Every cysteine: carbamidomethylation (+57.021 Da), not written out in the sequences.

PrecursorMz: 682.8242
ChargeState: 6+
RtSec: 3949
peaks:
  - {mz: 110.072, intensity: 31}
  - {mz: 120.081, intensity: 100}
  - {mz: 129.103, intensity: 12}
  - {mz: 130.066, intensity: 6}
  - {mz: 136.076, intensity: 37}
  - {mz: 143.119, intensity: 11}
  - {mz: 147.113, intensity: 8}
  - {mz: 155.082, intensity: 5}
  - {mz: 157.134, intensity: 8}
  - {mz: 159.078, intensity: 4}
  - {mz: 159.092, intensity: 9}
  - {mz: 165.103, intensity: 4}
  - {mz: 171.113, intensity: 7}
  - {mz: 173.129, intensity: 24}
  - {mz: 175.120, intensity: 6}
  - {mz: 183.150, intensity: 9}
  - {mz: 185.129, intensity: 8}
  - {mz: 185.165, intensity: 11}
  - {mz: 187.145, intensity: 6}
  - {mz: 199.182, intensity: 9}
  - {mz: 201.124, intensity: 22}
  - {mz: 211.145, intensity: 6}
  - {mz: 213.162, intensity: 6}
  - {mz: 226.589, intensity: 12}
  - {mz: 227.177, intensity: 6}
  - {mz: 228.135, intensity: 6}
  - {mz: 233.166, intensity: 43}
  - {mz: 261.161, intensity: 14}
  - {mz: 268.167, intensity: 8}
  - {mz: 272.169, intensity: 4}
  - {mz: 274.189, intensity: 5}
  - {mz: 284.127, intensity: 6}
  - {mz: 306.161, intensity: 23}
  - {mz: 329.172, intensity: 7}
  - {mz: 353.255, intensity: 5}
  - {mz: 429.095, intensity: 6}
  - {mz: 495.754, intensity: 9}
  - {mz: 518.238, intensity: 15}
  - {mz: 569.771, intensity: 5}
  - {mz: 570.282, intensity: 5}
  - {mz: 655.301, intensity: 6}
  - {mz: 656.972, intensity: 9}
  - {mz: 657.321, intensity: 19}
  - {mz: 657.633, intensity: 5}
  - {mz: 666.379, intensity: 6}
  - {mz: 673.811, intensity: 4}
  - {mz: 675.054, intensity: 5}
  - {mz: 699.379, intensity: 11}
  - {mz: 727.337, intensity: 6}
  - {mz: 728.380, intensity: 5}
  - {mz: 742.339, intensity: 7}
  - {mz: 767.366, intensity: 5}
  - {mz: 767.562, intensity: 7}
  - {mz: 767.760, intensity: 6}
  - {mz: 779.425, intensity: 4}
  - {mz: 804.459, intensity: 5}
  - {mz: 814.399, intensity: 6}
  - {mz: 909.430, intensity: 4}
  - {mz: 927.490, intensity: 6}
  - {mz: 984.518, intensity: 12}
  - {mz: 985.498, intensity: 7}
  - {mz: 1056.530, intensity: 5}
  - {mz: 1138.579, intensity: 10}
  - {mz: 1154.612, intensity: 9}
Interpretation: FLSIVYDHVINPGHWTEDMRDDALEPADLSHPDMR
Estimated confidence: very likely
Not ruled out: none in contention
Mods: none
Molecular formula: C180H267N49O57S2
Mass error: +1.8 ppm
Observed mass: 4090.902 Da
Ions assigned: [(110.072, "immonium H"), (120.081, "immonium F"), (136.076, "immonium Y"), (155.082, "internal-PG"), (157.134, "internal-AL-CO"), (159.092, "immonium W"), (173.129, "internal-LS-CO"), (175.120, "y1"), (185.129, "internal-AL"), (185.165, "internal-IV-CO"), (201.124, "internal-LS"), (213.162, "internal-IV"), (228.135, "internal-IN"), (233.166, "a2"), (261.161, "b2"), (284.127, "internal-PAD"), (306.161, "y2"), (518.238, "y4"), (569.771, "y10++"), (655.301, "y5"), (656.972, "y17+++"), (728.380, "b13++"), (742.339, "y6")]

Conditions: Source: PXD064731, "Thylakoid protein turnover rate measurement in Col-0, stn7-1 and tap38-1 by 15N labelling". Material from Arabidopsis thaliana was analysed. Peptides were produced with trypsin as the protease. For these measurements the instrument was Orbitrap Exploris 240 and fragmentation was done by HCD.